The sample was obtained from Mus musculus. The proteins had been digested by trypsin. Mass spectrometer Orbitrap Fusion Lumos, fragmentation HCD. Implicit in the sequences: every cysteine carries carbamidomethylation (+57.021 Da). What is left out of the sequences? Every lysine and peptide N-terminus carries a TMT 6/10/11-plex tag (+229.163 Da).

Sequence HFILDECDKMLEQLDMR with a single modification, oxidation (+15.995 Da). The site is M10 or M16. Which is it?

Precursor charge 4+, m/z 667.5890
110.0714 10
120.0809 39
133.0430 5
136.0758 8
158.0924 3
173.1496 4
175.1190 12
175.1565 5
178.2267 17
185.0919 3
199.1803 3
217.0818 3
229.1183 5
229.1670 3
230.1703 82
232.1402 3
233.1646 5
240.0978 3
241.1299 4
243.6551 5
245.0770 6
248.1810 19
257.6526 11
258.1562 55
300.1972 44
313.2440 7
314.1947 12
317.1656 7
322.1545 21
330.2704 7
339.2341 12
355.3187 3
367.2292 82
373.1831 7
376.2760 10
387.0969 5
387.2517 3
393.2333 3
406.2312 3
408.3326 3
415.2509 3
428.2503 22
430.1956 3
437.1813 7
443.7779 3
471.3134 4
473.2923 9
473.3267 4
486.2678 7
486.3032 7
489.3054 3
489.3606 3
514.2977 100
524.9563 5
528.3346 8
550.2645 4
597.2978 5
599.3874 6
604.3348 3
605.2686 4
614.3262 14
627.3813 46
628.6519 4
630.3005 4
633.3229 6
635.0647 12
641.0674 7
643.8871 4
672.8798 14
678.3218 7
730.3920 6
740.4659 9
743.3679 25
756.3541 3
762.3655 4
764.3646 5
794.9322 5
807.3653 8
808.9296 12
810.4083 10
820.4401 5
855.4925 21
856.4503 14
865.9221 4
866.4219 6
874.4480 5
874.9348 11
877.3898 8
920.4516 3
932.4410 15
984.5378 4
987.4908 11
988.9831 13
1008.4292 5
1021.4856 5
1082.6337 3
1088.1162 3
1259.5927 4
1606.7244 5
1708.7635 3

M16 bears the modification, and the peptide is HFILDECDKMLEQLDM(ox)R. The ion evidence from y2 at 322.1545, y3 at 437.1813 and y6 at 807.3653 matches a modified M16 and not a modification on M10.

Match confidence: secure
Peak assignments: 110.0714 (Imm-H), 120.0809 (Imm-F), 133.0430 (Imm-C(cam)), 158.0924 (y1-NH3), 175.1190 (y1), 217.0818 (internal DE-CO), 229.1183 (internal LD), 230.1703 (whole tag), 245.0770 (internal DE), 257.6526 (b2++), 258.1562 (y2-CH4SO), 314.1947 (b3++), 322.1545 (y2), 339.2341 (a1), 367.2292 (b1), 373.1831 (y3-CH4SO), 428.2503 (b5++), 437.1813 (y3), 473.2923 (internal DK), 486.2678 (y4-CH4SO), 486.3032 (a2), 489.3054 (internal KM), 514.2977 (b2), 550.2645 (y4), 599.3874 (a3), 604.3348 (internal DKM), 614.3262 (y5-CH4SO), 627.3813 (b3), 630.3005 (b8++), 633.3229 (internal CDK), 678.3218 (y5), 740.4659 (b4), 743.3679 (y6-CH4SO), 762.3655 (internal ECDK), 764.3646 (internal CDKM), 807.3653 (y6), 808.9296 (b9++), 855.4925 (b5), 856.4503 (y7-CH4SO), 874.4480 (b10++), 920.4516 (y7), 984.5378 (b6), 987.4908 (y8-CH4SO), 1259.5927 (b8)